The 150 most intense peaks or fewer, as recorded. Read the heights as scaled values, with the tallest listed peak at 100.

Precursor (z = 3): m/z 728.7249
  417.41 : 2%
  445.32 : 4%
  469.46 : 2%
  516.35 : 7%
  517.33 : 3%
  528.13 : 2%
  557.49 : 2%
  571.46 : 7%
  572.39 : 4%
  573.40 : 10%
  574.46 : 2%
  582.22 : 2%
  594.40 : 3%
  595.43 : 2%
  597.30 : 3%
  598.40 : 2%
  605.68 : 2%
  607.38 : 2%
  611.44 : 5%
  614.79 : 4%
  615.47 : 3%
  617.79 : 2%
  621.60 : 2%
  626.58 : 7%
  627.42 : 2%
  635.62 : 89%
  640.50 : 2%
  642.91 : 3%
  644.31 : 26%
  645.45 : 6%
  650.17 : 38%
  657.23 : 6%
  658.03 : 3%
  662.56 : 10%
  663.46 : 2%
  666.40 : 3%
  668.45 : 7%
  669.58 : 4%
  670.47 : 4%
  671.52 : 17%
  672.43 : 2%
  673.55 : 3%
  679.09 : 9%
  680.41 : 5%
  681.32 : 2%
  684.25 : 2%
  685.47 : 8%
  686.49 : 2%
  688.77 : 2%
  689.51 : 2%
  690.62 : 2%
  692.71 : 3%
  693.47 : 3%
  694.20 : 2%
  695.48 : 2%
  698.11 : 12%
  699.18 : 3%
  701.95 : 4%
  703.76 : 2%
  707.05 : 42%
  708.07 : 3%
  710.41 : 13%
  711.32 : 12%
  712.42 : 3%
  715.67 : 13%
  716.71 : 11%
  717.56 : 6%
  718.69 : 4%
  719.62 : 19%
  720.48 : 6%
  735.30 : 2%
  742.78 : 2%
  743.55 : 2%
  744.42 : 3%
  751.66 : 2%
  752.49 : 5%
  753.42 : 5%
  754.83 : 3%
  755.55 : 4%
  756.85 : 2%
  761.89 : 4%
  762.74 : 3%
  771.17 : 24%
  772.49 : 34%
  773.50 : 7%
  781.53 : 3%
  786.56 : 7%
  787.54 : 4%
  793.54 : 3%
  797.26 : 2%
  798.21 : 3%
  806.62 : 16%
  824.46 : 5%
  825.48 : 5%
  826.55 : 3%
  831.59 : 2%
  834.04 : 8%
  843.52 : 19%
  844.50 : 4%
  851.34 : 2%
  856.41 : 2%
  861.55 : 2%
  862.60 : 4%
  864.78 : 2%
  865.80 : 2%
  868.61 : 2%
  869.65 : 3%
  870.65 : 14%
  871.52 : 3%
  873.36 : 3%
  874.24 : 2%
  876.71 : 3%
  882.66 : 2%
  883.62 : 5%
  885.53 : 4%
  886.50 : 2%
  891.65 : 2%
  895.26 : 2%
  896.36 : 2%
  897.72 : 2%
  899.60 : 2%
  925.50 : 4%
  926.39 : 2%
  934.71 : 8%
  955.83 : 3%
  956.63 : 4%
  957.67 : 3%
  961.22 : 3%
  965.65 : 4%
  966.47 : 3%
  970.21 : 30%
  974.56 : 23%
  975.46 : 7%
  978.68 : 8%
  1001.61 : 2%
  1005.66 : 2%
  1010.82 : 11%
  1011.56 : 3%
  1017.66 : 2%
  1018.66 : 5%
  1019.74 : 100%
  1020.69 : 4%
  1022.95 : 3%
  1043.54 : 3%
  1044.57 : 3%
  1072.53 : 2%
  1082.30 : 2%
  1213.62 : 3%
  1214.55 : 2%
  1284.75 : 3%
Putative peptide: KLVQGAASDQETLAGAAQQAVK
Estimated confidence: 0.99
Mods: none; Molecular formula: C92H158N28O33; Precursor mass error: -0.8 ppm; Cleavages seen: 11 of 21; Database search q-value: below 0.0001; Observed mass: 2183.153 Da; Order not fixed by the main ion series: K1-Q4, G5-A7, S8-T12, G15-A16
Fragment ions: [(445.32, "y4"), (573.40, "y5"), (644.31, "y6"), (772.49, "y8"), (843.52, "y9"), (956.63, "y10"), (469.46, "b4"), (668.45, "b7"), (671.52, "b13++"), (707.05, "b14++"), (771.17, "b16++"), (806.62, "b17++"), (934.71, "b19++"), (970.21, "b20++"), (1019.74, "b21++"), (662.56, "b13-H2O++"), (698.11, "b14-H2O++"), (1010.82, "b21-H2O++"), (715.67, "y14++ or y7"), (870.65, "b18++ or b9"), (574.46, "y5 isotope"), (645.45, "y6 isotope"), (773.50, "y8 isotope"), (844.50, "y9 isotope"), (957.67, "y10 isotope")]

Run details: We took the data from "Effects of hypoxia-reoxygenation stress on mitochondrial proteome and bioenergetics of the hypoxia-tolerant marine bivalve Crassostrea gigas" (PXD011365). The sample was obtained from Magallana gigas. The digest was prepared with trypsin. Expect fragment mass errors of up to 0.5 m/z.